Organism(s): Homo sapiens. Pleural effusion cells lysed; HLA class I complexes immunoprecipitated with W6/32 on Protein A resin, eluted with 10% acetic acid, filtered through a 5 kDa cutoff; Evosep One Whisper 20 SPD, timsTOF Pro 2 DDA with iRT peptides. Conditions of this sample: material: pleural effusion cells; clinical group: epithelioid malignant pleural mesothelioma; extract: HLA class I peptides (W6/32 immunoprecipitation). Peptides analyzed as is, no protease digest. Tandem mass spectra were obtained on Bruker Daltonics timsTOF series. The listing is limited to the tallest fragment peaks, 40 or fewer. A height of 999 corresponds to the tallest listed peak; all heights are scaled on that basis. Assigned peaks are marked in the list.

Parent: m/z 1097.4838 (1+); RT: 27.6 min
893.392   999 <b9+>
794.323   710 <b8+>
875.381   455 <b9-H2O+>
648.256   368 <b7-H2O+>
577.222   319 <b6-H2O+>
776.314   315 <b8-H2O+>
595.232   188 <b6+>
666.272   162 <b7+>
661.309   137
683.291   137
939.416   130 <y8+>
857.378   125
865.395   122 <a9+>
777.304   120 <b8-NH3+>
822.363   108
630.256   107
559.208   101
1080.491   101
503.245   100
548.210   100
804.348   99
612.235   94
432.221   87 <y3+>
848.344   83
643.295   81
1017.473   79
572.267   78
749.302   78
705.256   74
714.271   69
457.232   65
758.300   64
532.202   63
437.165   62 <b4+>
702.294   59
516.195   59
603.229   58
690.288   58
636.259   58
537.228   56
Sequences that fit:
  ASYDGTAQVW (99%)
Modified residues: none; Calculated monoisotopic mass: 1096.4825 Da; Mass error: -5.5 ppm; Matched intensity: 64%; Cleavages seen: 6 of 9